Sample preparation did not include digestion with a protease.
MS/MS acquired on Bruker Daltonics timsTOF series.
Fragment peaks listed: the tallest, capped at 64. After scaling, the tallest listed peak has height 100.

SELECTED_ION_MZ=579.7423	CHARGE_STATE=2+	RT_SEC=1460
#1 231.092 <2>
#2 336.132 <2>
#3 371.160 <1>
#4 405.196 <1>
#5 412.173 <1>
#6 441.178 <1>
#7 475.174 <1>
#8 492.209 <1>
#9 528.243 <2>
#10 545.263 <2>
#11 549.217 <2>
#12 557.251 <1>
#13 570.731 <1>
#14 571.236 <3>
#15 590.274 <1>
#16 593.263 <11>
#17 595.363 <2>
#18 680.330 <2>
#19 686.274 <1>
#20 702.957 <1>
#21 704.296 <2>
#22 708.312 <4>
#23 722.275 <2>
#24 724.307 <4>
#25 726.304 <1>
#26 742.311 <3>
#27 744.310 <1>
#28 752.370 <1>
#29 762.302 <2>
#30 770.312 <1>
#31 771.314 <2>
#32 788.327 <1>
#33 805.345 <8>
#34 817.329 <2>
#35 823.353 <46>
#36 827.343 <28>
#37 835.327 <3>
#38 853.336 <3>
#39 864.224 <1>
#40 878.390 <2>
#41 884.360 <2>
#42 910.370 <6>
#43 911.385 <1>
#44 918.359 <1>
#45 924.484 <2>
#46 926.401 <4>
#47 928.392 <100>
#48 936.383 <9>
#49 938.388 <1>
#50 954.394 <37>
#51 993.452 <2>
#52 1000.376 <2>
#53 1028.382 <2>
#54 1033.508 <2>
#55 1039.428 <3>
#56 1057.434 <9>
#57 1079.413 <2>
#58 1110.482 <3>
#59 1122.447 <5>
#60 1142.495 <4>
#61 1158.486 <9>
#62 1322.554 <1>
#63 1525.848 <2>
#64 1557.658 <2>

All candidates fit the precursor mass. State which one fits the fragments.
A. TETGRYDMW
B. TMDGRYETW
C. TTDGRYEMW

It's A: TETGRYDMW.

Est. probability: 0.99
Matched peaks: 336.132 y2, 770.312 y5, 827.343 y6, 928.392 y7, 1057.434 y8, 231.092 b2, 545.263 b5, 708.312 b6, 823.353 b7, 412.173 b7^2+, 954.394 b8, 910.370 y7-H2O, 911.385 y7-NH3, 1039.428 y8-H2O, 371.160 b4-H2O, 528.243 b5-NH3, 805.345 b7-H2O, 936.383 b8-H2O, 680.330 a6, 926.401 a8, 570.731 prec-H2O^2+, 571.236 prec-NH3^2+, 1158.486 prec, 492.209 GRYD internal